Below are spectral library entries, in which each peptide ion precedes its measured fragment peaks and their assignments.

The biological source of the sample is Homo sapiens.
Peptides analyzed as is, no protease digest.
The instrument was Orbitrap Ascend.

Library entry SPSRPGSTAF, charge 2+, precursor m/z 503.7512
120.0808,29 "imm F"
129.1023,10
133.0860,9
136.0758,12
141.0546,6
149.0450,37
155.0704,6
157.0975,9 "a2"
166.0864,32 "y1"
169.1337,6
221.0840,17
235.1438,11
237.1233,11 "y2"
281.0512,100
299.0621,30
326.9663,7
341.0183,12
344.9770,12
360.0295,7
407.2161,6
415.0376,23
428.2249,15 "b4"
451.2180,7
453.7378,6
460.2361,10 "y9 2+"
469.2277,19
487.2390,19
712.3645,9
742.3861,6 "a8"
744.4282,6
752.3701,27 "b8-H2O"
770.3782,44 "b8"
808.4148,6
809.4154,25
813.4188,15 "a9"
822.4107,30 "y8"
831.0673,42
841.4182,95 "b9"
919.3773,6
1005.5631,20
Confidence in the match: almost certain, 99%

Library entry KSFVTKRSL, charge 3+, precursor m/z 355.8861
120.0809,7 "imm F"
129.1023,11
131.0816,5
136.0760,6
152.0708,14
207.1131,28
209.0924,12
209.1285,4
237.0870,3
285.0097,7
361.6922,5
364.2235,9
375.2348,6 "y3"
396.7102,4
397.2110,12
400.2325,4
412.7366,4
417.2104,5
425.2200,12
481.7626,4
491.2949,7
503.3287,15 "y4"
513.3140,8
538.9512,7
571.0117,25
590.3613,4
597.3311,4
604.3790,33 "y5"
703.3639,4
703.4460,19 "y6"
709.4104,5
710.4128,14
824.4671,5
850.4368,64
850.5095,8 "y7"
906.4988,29
935.5315,10
937.5463,19 "y8"
963.5197,100
1048.6145,10
Confidence in the match: almost certain, 98%

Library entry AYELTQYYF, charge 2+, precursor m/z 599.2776
110.0713,3
119.0493,7
120.0808,59 "imm F"
129.1025,3
130.0653,3
136.0758,100 "imm Y"
147.0442,2
159.0922,5
165.0548,4
166.0864,26 "y1"
173.1286,3
175.0868,3
182.0817,7
184.0739,3
187.1443,4 "LT-CO internal"
188.0709,8
201.1239,3
205.0978,2
207.1129,31 "a2"
215.1389,5 "LT internal"
221.0928,7
230.1137,5 "TQ internal"
233.1658,2
235.1077,9 "b2"
247.1086,7
265.1189,4 "YE-CO internal"
293.1140,8 "YE internal"
299.1404,7 "YY-CO internal"
327.1343,2 "YY internal"
329.1496,8 "y2"
343.1973,3 "LTQ internal"
364.1511,5 "b3"
393.1772,5 "TQY internal"
406.1992,3 "YEL internal"
430.2949,5
432.3070,5
477.2334,3 "b4"
519.7182,3
528.9449,3
578.2833,4 "b5"
Confidence in the match: almost certain, 99%

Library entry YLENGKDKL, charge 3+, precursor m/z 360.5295
119.0492,14
129.1023,16
132.1020,5 "y1"
133.0859,9
136.0758,100 "imm Y"
147.0442,8
186.1239,5 "GK internal"
215.1392,21 "LE-CO internal"
243.1339,8 "LE internal"
249.1599,18 "a2"
327.2019,15
342.0183,7
343.1201,6
384.6963,3
415.1939,4 "NGKD internal"
428.5948,4
451.2293,4
526.2236,4
560.3401,9 "y5"
654.3212,4
672.3311,8
674.3837,17 "y6"
675.3979,5
719.9405,9
785.4154,26 "y7-H2O"
794.4742,7
803.4275,24 "y7"
865.5121,6
907.5590,9
916.5109,11 "y8"
966.5585,4
978.5966,10
1050.5912,4
1180.7014,9
1197.7297,7
1237.7239,16
1254.7485,13
1290.7354,6
1308.7617,30
1325.7856,35
Confidence in the match: almost certain, 99%

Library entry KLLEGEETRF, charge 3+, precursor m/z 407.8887
120.0808,13 "imm F"
129.1024,12
130.0499,5
135.0359,4
136.0762,11
166.0867,6 "y1"
197.1655,8
199.1807,12
241.1295,5
253.2273,11
276.1676,6
322.1868,6 "y2"
337.1104,4
355.1206,9
355.2708,10 "b3"
373.1317,8
390.1961,5
405.2100,7
423.2354,35 "y3"
440.7187,7
441.2186,14
451.2704,5
488.2548,4
488.7557,8
489.7849,4
497.2595,27
523.3251,7 "b5-H2O"
534.2676,13 "y4-H2O"
541.3340,6 "b5"
552.2784,45 "y4"
553.8027,16
645.3008,9
656.3339,4
663.3136,5 "y5-H2O"
670.3749,6 "b6"
863.4018,9
994.5147,100
1091.6411,16
1107.5984,95
1219.7490,10
Confidence in the match: almost certain, 99%